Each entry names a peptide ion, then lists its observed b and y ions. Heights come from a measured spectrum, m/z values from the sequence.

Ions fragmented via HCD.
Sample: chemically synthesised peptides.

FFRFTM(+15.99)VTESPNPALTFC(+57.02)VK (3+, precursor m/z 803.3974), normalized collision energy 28
147.113	38	y1
468.255	50	y8++
473.236	8	b7++
523.760	11	b8++
553.280	13	y4
573.802	41	y10++
631.797	12	b10++
654.328	25	y5
737.345	8	b12++
767.412	35	y6
838.449	12	y7
855.415	11	y15++
935.502	100	y8
945.465	30	b7
1146.598	42	y10
1233.630	11	y11
1262.587	42	b10

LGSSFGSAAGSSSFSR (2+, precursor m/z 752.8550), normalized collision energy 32
171.113	14	b2
175.119	7	y1
258.145	8	b3
262.151	5	y2
409.219	3	y3
583.283	8	y5
670.315	10	y6
727.337	53	y7
798.374	58	y8
869.411	38	y9
956.443	32	y10
1013.465	100	y11
1160.533	30	y12
1247.565	11	y13
1391.619	4	y15

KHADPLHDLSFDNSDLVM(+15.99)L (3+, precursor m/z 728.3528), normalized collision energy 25
132.102	7	y1
266.161	2	b2
279.137	100	y2
337.198	1	b3
378.206	15	y3
400.214	2	b7++
452.225	10	b4
457.728	4	b8++
491.290	1	y4
514.270	4	b9++
549.278	1	b5
557.786	4	b10++
606.317	1	y5
631.320	3	b11++
662.362	3	b6
688.833	5	b12++
745.855	6	b13++
789.371	4	b14++
799.421	2	b7
846.884	69	b15++
866.417	1	y15++
903.426	94	b16++
914.448	1	b8
922.419	1	y8
952.961	97	b17++
1026.478	12	b18++
1027.978	1	y18++
1114.564	1	b10

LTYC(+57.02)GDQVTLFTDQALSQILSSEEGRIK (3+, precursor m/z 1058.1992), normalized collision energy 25
147.113	2	y1
215.139	20	b2
260.197	2	y2
378.202	4	b3
473.319	5	y4
509.780	2	y9++
538.233	7	b4
602.362	3	y5
630.351	2	y11++
673.867	7	y12++
710.281	8	b6
730.409	3	y13++
731.405	4	y6
765.928	4	y14++
818.437	9	y7
829.957	10	y15++
838.340	5	b7
887.471	7	y16++
905.469	21	y8
937.408	15	b8
937.995	20	y17++
1011.529	48	y18++
1018.553	19	y9
1068.071	30	y19++
1118.595	100	y20++
1131.637	7	y10
1151.540	5	b10
1168.129	37	y21++
1232.158	26	y22++
1259.695	7	y11
1289.672	12	y23++
1298.609	2	b11
1318.182	66	y24++
1346.727	9	y12
1398.198	41	y25++
1459.812	5	y13
1479.729	19	y26++
1530.253	2	y27++
1658.907	4	y15
1874.982	2	y17

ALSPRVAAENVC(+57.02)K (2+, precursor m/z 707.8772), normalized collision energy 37
147.113	27	y1
185.128	12	b2
272.160	7	b3
307.143	79	y2
406.212	9	y3
448.253	2	b9++
520.255	3	y4
525.314	2	b5
615.817	3	y11++
649.297	2	y5
695.420	7	b7
720.334	3	y6
766.457	11	b8
890.440	2	y8
895.500	53	b9
1009.543	100	b10
1108.611	27	b11
1230.626	7	y11
1268.642	7	b12

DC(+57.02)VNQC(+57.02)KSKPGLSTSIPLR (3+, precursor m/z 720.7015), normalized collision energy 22
175.119	13	y1
276.065	42	b2
375.133	21	b3
385.256	19	y3
489.176	11	b4
520.809	100	y10++
560.747	35	b9++
584.856	16	y11++
585.372	26	y5
609.274	13	b10++
617.235	11	b5
628.372	23	y12++
686.420	16	y6
692.420	12	y13++
694.326	24	b12++
737.842	7	b13++
772.435	43	y14++
773.452	55	y7
836.464	19	y15++
886.536	8	y8
888.424	8	b16++
893.486	51	y16++
943.020	26	y17++
943.557	37	y9
992.392	15	b8
993.493	14	b18++
1040.610	70	y10
1120.487	49	b9

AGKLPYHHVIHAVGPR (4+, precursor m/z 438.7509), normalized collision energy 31
129.066	7	b2
136.589	1	y2++
165.100	1	y3++
175.119	10	y1
214.634	2	y4++
234.152	1	b5++
250.153	3	y5++
257.161	10	b3
272.172	7	y2
318.682	45	y6++
329.193	100	y3
329.195	100	y9+++
374.881	19	y10+++
375.224	19	y7++
384.214	5	b7++
418.568	27	b11+++
424.759	13	y8++
428.262	75	y4
442.247	7	b12+++
452.743	13	b8++
461.586	83	y12+++
467.298	4	b5
475.270	1	b13+++
493.288	52	y9++
499.299	91	y5
502.277	24	b9++
541.979	3	y14+++
558.819	23	b10++
560.986	7	y15+++
561.818	30	y10++
627.349	13	b11++
630.361	8	b6
636.358	21	y6
643.349	10	y11++
662.867	3	b12++
691.876	35	y12++
748.418	10	y13++
749.442	25	y7
767.420	5	b7
848.510	12	y8
904.479	1	b8
985.569	7	y9
1003.547	2	b9
1116.631	2	b10
1122.628	1	y10

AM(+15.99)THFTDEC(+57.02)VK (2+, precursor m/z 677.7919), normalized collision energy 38
147.113	91	y1
219.080	40	b2
246.181	41	y2
320.127	14	b3
406.212	45	y3
410.668	6	b7++
457.186	28	b4
475.190	7	b8++
518.232	56	y8++
535.254	47	y4
568.756	12	y9++
604.255	21	b5
650.281	26	y5
705.302	9	b6
751.329	62	y6
820.329	36	b7
898.398	100	y7
949.372	22	b8
1035.456	25	y8
1109.403	7	b9
1136.504	14	y9

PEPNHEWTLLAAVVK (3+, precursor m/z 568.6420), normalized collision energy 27
147.113	10	y1
173.128	1	y3++
227.103	50	b2
246.181	11	y2
288.132	9	b5++
300.708	1	y6++
345.250	3	y3
352.654	28	b6++
357.250	1	y7++
407.773	1	y8++
416.287	6	y4
438.198	1	b4
445.693	14	b7++
487.324	18	y5
496.217	13	b8++
500.813	1	y9++
552.759	10	b9++
575.257	7	b5
600.408	26	y6
609.301	7	b10++
633.864	11	y11++
644.820	11	b11++
680.338	8	b12++
690.885	4	y12++
704.300	9	b6
713.492	18	y7
729.872	1	b13++
739.412	100	y13++
779.407	1	b14++
803.933	7	y14++
814.540	22	y8
890.379	2	b7
991.427	4	b8
1000.619	17	y9
1104.511	2	b9
1129.662	4	y10
1266.720	1	y11
1359.669	1	b12

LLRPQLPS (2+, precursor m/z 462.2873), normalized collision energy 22
203.103	90	y2
227.175	3	b2
304.698	5	b5++
316.187	4	y3
361.240	10	b6++
383.277	6	b3
409.766	10	b7++
480.329	1	b4
541.298	3	y5
608.388	13	b5
697.399	9	y6
721.472	100	b6
810.483	2	y7